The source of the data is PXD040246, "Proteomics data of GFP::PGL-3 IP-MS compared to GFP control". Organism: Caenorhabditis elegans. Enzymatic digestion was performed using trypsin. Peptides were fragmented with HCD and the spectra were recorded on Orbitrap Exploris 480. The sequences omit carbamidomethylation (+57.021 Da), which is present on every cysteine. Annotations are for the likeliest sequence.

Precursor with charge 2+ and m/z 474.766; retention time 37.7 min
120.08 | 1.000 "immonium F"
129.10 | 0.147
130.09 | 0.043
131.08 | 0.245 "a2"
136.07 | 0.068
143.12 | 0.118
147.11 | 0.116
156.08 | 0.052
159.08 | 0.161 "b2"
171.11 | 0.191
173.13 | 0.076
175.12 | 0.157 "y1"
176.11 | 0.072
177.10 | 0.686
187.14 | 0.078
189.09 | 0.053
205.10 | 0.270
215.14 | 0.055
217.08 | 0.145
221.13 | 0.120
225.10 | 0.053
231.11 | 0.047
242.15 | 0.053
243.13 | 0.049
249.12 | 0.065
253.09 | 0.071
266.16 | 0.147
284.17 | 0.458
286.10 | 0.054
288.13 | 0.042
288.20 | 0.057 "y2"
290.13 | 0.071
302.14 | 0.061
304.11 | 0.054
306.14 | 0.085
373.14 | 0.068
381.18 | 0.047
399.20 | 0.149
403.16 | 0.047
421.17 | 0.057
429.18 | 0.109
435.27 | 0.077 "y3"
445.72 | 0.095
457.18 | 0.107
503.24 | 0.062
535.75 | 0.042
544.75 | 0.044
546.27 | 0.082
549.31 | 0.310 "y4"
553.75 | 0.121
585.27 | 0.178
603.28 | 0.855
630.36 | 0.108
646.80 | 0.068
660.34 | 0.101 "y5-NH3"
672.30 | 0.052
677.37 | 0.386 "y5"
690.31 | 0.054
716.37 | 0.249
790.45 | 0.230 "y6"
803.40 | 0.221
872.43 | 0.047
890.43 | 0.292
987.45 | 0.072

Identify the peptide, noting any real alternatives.
1. SALQNFIR (99%)

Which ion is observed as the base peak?
Ion: immonium F. m/z: 120.08. Corresponds to the immonium ion of phenylalanine.

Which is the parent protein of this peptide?
PHD-type domain-containing protein (athp-1, Q18605), residues 757 to 764.

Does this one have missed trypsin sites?
No site was missed.

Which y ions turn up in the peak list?
y1, y2, y3, y4, y5 and y6.